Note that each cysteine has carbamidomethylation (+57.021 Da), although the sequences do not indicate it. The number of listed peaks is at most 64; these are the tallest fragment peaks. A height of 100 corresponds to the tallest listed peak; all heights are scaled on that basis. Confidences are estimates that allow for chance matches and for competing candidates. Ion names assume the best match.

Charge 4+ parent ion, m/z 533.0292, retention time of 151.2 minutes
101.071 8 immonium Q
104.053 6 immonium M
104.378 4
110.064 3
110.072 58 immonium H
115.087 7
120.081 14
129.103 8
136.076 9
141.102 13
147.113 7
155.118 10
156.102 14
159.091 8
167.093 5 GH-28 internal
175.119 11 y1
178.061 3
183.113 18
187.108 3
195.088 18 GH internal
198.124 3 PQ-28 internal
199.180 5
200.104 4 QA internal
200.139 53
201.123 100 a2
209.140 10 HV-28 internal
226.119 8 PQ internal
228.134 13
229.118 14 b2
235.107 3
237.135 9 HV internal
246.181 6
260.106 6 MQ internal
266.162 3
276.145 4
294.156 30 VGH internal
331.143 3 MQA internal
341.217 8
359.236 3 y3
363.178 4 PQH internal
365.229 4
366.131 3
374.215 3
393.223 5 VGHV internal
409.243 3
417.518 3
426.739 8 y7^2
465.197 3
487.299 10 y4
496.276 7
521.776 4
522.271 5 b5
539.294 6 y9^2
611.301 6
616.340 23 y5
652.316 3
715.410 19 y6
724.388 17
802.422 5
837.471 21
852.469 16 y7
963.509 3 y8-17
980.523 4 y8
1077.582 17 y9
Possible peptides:
1) DIVGHVMQATPQHVEQALR	0.99
Formula: C91H149N29O28S; Monoisotopic mass: 2128.0848 Da; Matched intensity: 58%; Backbone bonds with an ion: 10 of 18; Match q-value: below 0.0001; Taxon: Bordetella bronchiseptica; Stretches of unproven order: D1-I2, V3-H5, V6-T10, A17-L18

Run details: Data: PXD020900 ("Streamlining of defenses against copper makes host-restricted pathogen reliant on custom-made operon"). Species of origin: Bordetella bronchiseptica. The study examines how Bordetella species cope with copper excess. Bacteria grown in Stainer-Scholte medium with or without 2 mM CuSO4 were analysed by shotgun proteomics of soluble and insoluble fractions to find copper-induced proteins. Sample conditions: material: cells; medium: Stainer-Scholte medium. Cleavage enzyme: trypsin. Instrument used: Q Exactive.